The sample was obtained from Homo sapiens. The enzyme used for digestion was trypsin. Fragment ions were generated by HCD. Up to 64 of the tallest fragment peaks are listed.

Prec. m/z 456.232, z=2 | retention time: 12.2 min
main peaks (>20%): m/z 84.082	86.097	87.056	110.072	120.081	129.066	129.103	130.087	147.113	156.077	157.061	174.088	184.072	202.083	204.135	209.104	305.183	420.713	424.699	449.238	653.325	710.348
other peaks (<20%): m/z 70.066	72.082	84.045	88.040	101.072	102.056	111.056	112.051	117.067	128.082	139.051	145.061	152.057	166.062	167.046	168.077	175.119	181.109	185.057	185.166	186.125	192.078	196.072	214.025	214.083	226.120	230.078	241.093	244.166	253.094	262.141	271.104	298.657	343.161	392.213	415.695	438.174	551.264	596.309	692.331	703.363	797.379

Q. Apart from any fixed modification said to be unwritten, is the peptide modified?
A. No, none.

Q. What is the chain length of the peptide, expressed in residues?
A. 8 amino acid residues.

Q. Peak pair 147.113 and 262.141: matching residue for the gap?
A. They sit 115.028 apart, and that matches aspartate (D) (residue mass 115.027).

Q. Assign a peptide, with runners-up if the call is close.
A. AHNDLVDK
Chance of being right: 99%

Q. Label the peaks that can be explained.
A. imm V (72.082) | imm K-NH3 (84.082) | imm L/I (86.097) | imm N (87.056) | imm D (88.040) | imm H (110.072) | y1-H2O (129.103) | y1-NH3 (130.087) | y1 (147.113) | a2 (181.109) | b2 (209.104) | y2 (262.141) | int NDL (343.161) | y7²⁺ (420.713) | b4 (438.174) | b5 (551.264) | y6 (703.363)

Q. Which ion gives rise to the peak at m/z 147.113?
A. It is y1 at m/z 147.113: the last residue (K), charge 1+.

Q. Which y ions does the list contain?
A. y1, y2, y6 and y7.

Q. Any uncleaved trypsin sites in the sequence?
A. No missed cleavages.